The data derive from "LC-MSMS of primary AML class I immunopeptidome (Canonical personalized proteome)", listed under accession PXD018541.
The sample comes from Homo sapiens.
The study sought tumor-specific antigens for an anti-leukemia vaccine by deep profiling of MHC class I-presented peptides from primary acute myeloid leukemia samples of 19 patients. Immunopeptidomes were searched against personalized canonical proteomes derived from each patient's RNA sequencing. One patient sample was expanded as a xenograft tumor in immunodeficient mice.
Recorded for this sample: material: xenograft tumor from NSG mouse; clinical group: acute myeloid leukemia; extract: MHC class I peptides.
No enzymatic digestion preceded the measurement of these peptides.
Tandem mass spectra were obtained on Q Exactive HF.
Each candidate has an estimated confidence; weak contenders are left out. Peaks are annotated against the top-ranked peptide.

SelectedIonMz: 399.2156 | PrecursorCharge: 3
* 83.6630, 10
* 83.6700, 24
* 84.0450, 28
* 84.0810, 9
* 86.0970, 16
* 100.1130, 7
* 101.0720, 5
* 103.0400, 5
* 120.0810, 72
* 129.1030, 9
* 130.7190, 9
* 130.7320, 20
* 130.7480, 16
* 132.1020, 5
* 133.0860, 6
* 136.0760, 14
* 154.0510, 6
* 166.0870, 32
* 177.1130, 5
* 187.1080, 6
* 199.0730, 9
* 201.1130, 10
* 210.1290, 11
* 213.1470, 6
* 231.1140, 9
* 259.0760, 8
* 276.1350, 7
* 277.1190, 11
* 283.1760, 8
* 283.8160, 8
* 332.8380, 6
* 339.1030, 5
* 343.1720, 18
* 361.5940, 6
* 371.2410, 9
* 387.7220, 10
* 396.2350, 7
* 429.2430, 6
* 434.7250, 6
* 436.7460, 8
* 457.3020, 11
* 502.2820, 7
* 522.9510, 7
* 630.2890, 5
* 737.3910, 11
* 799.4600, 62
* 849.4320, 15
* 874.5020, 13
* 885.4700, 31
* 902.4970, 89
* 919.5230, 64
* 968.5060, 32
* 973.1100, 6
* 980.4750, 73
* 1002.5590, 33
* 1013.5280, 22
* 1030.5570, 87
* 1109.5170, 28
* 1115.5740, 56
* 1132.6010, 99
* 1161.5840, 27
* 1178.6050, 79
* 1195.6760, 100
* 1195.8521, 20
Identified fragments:
mz,ion
166.0870,y1
968.5060,y7
343.1720,b3
387.7220,b6^2
902.4970,b7
1030.5570,b8
276.1350,y2-H2O
277.1190,y2-NH3
885.4700,b7-NH3
1013.5280,b8-NH3
874.5020,a7
1002.5590,a8
84.0450,immonium Q-NH3
84.0810,immonium K-NH3
101.0720,immonium Q
120.0810,immonium F
Possible identities:
- ARDKRFQQF (prob. 99%)
Formula: C53H82N18O14 | Precursor error: -0.7 ppm | Bond coverage: 5 of 8 | Organism: Homo sapiens